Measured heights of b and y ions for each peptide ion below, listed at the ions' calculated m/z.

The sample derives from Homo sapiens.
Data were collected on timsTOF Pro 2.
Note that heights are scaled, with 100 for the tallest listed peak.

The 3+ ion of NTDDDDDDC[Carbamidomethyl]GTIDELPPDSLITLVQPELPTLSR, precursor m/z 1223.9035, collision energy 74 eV
{573.336, 92} <y5>
{686.420, 68} <y6>
{912.515, 40} <y8>
{988.557, 100} <y18 2+>
{1040.573, 53} <y9>
{1139.642, 77} <y10>
{1224.359, 95} <b11>
{1252.726, 66} <y11>
{1353.774, 12} <y12>
{1497.752, 60} <y27 2+>
{1581.513, 74} <b14>
{1694.597, 45} <b15>
{1879.053, 49} <y17>

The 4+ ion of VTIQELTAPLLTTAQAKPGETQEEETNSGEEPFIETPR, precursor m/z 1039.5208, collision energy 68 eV
{373.219, 62} <y3>
{442.266, 24} <b4>
{502.262, 100} <y4>
{571.309, 67} <b5>
{615.346, 38} <y5>
{684.393, 57} <b6>
{688.328, 34} <y12 2+>
{762.414, 44} <y6>
{785.440, 47} <b7>
{803.373, 34} <y14 2+>
{856.477, 59} <b8>
{859.467, 74} <y7>
{967.552, 36} <b19 2+>
{988.510, 9} <y8>
{1066.614, 19} <b10>
{1117.552, 40} <y9>
{1174.574, 30} <y10>
{1179.698, 47} <b11>
{1188.527, 36} <y21 2+>
{1261.606, 51} <y11>
{1375.649, 27} <y12>
{1387.641, 41} <y25 2+>
{1476.697, 53} <y13>
{1605.739, 31} <y14>
{1651.927, 32} <b16>

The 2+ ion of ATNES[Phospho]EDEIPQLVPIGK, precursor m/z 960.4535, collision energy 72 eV
{204.134, 11} <y2>
{287.135, 11} <b3>
{317.218, 30} <y3>
{414.271, 100} <y4>
{416.178, 6} <b4>
{513.340, 23} <y5>
{583.176, 10} <b5>
{626.424, 7} <y6>
{712.219, 8} <b6>
{754.482, 7} <y7>
{827.245, 2} <b7>
{851.535, 16} <y8>
{956.288, 14} <b8>
{964.619, 6} <y9>
{1069.372, 10} <b9>
{1093.662, 5} <y10>
{1208.688, 1} <y11>
{1294.484, 1} <b11>
{1337.731, 3} <y12>
{1407.568, 5} <b12>
{1504.729, 4} <y13>
{1506.636, 2} <b13>
{1633.772, 5} <y14>

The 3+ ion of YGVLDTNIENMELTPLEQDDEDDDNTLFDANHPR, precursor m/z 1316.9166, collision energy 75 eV
{221.092, 43} <b2>
{272.172, 60} <y2>
{320.160, 78} <b3>
{409.231, 43} <y3>
{433.245, 49} <b4>
{523.274, 80} <y4>
{548.271, 45} <b5>
{594.311, 46} <y5>
{649.319, 59} <b6>
{650.307, 100} <y11 2+>
{707.821, 52} <y12 2+>
{709.338, 46} <y6>
{763.362, 69} <b7>
{856.406, 52} <y7>
{876.446, 55} <b8>
{969.490, 26} <y8>
{1005.489, 36} <b9>
{1008.912, 41} <y17 2+>
{1070.538, 40} <y9>
{1119.532, 80} <b10>
{1178.502, 20} <y20 2+>
{1184.581, 19} <y10>
{1229.026, 87} <y21 2+>
{1299.608, 8} <y11>
{1379.615, 35} <b12>
{1415.609, 29} <y24 2+>
{1472.630, 25} <y25 2+>
{1529.661, 8} <y13>
{1537.152, 35} <y26 2+>
{1593.694, 45} <y27 2+>
{1593.746, 47} <b14>
{1650.715, 20} <y28 2+>
{1887.815, 32} <b33 2+>
{1932.926, 17} <b17>

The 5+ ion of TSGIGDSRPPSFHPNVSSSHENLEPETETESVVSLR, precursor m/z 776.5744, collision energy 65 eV
{246.108, 23} <b3>
{288.203, 23} <y2>
{359.193, 30} <b4>
{375.235, 45} <y3>
{416.214, 30} <b5>
{474.303, 60} <y4>
{531.241, 28} <b6>
{573.372, 100} <y5>
{660.404, 92} <y6>
{670.323, 53} <b13 2+>
{718.849, 50} <b14 2+>
{774.374, 34} <b8>
{775.871, 40} <b15 2+>
{789.446, 84} <y7>
{825.405, 26} <b16 2+>
{868.921, 43} <b17 2+>
{890.494, 35} <y8>
{955.953, 18} <b19 2+>
{1019.537, 28} <y9>
{1055.512, 20} <b11>
{1089.004, 33} <b21 2+>
{1115.527, 33} <y20 2+>
{1120.584, 35} <y10>
{1165.061, 33} <y21 2+>
{1202.568, 28} <b23 2+>
{1202.580, 27} <b12>
{1222.083, 45} <y22 2+>
{1249.627, 15} <y11>
{1267.089, 26} <b24 2+>
{1339.639, 30} <b13>
{1346.680, 25} <y12>
{1649.803, 14} <b16>
{1702.849, 39} <y15>
{1910.899, 25} <b19>

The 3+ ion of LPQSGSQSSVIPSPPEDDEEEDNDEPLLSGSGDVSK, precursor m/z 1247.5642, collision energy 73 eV
{234.145, 35} <y2>
{325.161, 58} <y7 2+>
{333.213, 30} <y3>
{426.235, 30} <b4>
{448.240, 29} <y4>
{483.256, 16} <b5>
{505.262, 37} <y5>
{530.288, 58} <y11 2+>
{570.288, 25} <b6>
{592.294, 30} <y6>
{649.315, 33} <y7>
{652.322, 33} <y13 2+>
{698.347, 38} <b7>
{709.344, 32} <y14 2+>
{736.347, 72} <y8>
{785.379, 42} <b8>
{849.431, 43} <y9>
{872.411, 23} <b9>
{895.900, 27} <y17 2+>
{960.421, 42} <y18 2+>
{962.515, 25} <y10>
{971.479, 51} <b10>
{1059.568, 39} <y11>
{1084.563, 100} <b11>
{1181.616, 48} <b12>
{1188.496, 23} <y22 2+>
{1188.611, 31} <y12>
{1237.022, 51} <y23 2+>
{1268.648, 34} <b13>
{1280.538, 35} <y24 2+>
{1303.638, 15} <y13>
{1329.065, 54} <y25 2+>
{1365.701, 19} <b14>
{1385.607, 32} <y26 2+>
{1417.681, 13} <y14>
{1435.141, 23} <y27 2+>
{1532.708, 22} <y15>
{1706.823, 14} <b17>
{1790.793, 48} <y17>

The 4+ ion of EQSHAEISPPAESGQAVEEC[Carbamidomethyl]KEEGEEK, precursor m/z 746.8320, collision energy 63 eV
{258.108, 25} <b2>
{276.155, 54} <y2>
{296.135, 68} <y5 2+>
{345.140, 35} <b3>
{462.219, 65} <y4>
{482.199, 52} <b4>
{490.228, 52} <b9 2+>
{504.719, 63} <y8 2+>
{553.237, 55} <b5>
{569.240, 58} <y9 2+>
{591.262, 59} <y5>
{633.761, 24} <y10 2+>
{682.279, 63} <b6>
{683.296, 46} <y11 2+>
{718.814, 48} <y12 2+>
{720.305, 35} <y6>
{774.850, 37} <b15 2+>
{782.843, 42} <y13 2+>
{795.363, 100} <b7>
{811.354, 48} <y14 2+>
{848.400, 29} <y7>
{854.870, 50} <y15 2+>
{882.395, 43} <b8>
{919.391, 47} <y16 2+>
{954.910, 35} <y17 2+>
{979.448, 31} <b9>
{1003.436, 86} <y18 2+>
{1008.430, 21} <y8>
{1051.963, 46} <y19 2+>
{1095.479, 31} <y20 2+>
{1137.473, 6} <y9>
{1147.538, 33} <b11>
{1266.515, 75} <y10>
{1276.580, 42} <b12>
{1365.584, 25} <y11>
{1419.604, 26} <b26 2+>
{1436.621, 20} <y12>
{1548.693, 8} <b15>
{1621.701, 6} <y14>
{1708.733, 8} <y15>

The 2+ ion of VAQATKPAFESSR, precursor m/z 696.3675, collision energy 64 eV
{171.113, 3} <b2>
{175.119, 6} <y1>
{262.151, 4} <y2>
{299.171, 13} <b3>
{349.183, 13} <y3>
{370.208, 7} <b4>
{471.256, 4} <b5>
{478.226, 6} <y4>
{625.294, 5} <y5>
{696.331, 11} <y6>
{696.404, 2} <b7>
{767.441, 1} <b8>
{793.384, 100} <y7>
{921.479, 16} <y8>
{1022.527, 14} <y9>
{1093.564, 17} <y10>
{1221.622, 5} <y11>
{1292.659, 5} <y12>